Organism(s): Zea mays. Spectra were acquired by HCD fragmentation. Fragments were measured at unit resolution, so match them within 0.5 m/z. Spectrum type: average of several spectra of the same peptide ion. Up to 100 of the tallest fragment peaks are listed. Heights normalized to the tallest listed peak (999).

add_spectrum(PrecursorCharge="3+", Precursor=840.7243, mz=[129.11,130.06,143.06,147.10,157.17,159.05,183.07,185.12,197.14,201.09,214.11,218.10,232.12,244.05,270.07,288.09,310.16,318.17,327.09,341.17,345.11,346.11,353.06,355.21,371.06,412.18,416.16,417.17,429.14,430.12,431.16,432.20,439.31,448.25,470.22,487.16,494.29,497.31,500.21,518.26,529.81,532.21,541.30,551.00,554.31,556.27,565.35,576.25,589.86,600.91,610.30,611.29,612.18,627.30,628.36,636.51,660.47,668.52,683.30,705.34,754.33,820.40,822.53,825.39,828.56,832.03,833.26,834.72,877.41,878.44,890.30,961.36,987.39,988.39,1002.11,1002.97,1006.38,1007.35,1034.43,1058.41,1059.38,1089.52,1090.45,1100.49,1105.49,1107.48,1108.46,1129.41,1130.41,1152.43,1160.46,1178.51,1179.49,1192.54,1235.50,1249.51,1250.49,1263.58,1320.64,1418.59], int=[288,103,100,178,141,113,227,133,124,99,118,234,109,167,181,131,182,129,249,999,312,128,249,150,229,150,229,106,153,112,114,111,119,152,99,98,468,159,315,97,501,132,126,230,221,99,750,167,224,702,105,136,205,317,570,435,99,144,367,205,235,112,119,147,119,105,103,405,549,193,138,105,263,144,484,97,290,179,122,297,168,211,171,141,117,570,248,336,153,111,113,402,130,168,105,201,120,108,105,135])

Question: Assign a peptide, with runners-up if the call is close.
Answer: [+42.0106]-SASTEPEKDAAAAAATEGDEKTEAK - confident

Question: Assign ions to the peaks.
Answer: 565.35 -> b11++, 600.91 -> b12++, 1107.48 -> y10, 877.41 -> y8, 529.81 -> b10++, 1002.11 -> y20++, 494.29 -> b9++, 636.51 -> b13++, 834.72 -> precursor-H2O+++, 1178.51 -> y11, 1129.41 -> b11, 627.30 -> b13-H2O++, 500.21 -> b5-H2O, 1058.41 -> b10, 1006.38 -> y9, 129.11 -> y1-H2O, 987.39 -> b9, 1108.46 -> y10 iso1, 218.10 -> y2, 183.07 -> b2-H2O, 589.86 -> y11++, 554.31 -> y10++, 705.34 -> y6, 1249.51 -> y12, 878.44 -> y8 iso1, 270.07 -> b3-H2O, 1007.35 -> y9 iso1, 147.10 -> y1, 1059.38 -> b10 iso1, 576.25 -> y5, 1130.41 -> b11 iso1, 448.25 -> y4, 288.09 -> b3, 1179.49 -> y11 iso1, 1250.49 -> y12 iso1, 822.53 -> b17++, 439.31 -> y8++, 431.16 -> y4-NH3, 1160.46 -> y23++ or y11-H2O, 820.40 -> y7, 1320.64 -> y13, 201.09 -> b2, 518.26 -> b5

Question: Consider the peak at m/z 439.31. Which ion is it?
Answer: m/z 439.31 is labelled y8++, which refers to the last 8 residues (GDEKTEAK), charge 2+.

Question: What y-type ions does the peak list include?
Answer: y1, y2, y4, y5, y6, y7, y8, y9, y10, y11, y12, y13 and y20.

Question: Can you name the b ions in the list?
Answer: b2, b3, b5, b9, b10, b11, b12, b13 and b17.